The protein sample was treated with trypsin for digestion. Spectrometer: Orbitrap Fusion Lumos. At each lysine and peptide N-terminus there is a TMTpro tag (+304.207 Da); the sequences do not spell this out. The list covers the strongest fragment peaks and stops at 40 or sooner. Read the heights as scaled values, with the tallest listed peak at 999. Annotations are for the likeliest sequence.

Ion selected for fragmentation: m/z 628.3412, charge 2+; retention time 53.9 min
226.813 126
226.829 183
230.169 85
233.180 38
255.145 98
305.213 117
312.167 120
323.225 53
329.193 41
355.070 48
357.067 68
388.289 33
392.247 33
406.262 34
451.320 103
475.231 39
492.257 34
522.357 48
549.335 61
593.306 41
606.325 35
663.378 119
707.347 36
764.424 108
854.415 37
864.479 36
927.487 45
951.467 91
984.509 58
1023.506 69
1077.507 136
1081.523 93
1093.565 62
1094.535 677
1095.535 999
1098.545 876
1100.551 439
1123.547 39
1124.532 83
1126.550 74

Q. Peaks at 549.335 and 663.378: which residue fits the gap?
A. Measured gap 114.043 versus residue mass 114.043: a match to asparagine (N).

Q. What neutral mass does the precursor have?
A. 1254.668 Da, obtained as 2 × (m/z − 1.00728).

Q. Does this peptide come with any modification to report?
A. Negative.

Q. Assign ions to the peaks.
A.
255.145	y2-NH3
305.213	intact tag
312.167	y3-NH3
329.193	y3
475.231	y4-NH3
492.257	y4
549.335	b2
593.306	y5
663.378	b3
707.347	y6
764.424	b4
854.415	y7
927.487	b5
984.509	b6

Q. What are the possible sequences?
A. PFNTYGPR
Probability: 99%

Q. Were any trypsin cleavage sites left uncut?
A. No, none.